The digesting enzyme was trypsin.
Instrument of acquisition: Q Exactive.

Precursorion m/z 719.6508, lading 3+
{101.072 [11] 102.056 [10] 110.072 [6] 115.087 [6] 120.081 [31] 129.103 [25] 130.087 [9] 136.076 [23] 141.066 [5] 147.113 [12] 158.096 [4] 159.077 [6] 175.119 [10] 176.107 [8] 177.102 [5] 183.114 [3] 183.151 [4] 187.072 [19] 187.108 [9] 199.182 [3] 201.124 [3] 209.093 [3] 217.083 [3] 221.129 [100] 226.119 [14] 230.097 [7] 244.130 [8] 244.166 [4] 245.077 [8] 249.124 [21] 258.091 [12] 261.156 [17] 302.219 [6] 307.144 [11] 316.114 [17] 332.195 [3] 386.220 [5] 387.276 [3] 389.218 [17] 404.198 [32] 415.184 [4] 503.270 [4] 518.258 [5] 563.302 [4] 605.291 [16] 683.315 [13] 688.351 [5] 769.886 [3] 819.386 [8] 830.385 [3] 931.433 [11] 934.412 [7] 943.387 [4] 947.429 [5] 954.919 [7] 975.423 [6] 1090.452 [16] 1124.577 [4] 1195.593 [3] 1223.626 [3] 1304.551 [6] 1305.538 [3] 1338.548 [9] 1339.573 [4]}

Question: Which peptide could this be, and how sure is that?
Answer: TFFTRYDYEDVDSEGANK [secure]

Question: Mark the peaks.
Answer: Imm-E = 102.056 | Imm-F = 120.081 | y1-H2O = 129.103 | y1-NH3 = 130.087 | Imm-Y = 136.076 | y1 = 147.113 | internal EG-CO = 159.077 | internal EG = 187.072 | internal SE = 217.083 | a2 = 221.129 | y2-NH3 = 244.130 | internal ED = 245.077 | b2 = 249.124 | y2 = 261.156 | y3 = 332.195 | y4 = 389.218 | y5 = 518.258 | y6 = 605.291 | y8 = 819.386 | b7 = 931.433 | y9 = 934.412 | y16++ = 954.919

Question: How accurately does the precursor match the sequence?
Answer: Calculated m/z 719.6518 implies an error of -1.3 ppm.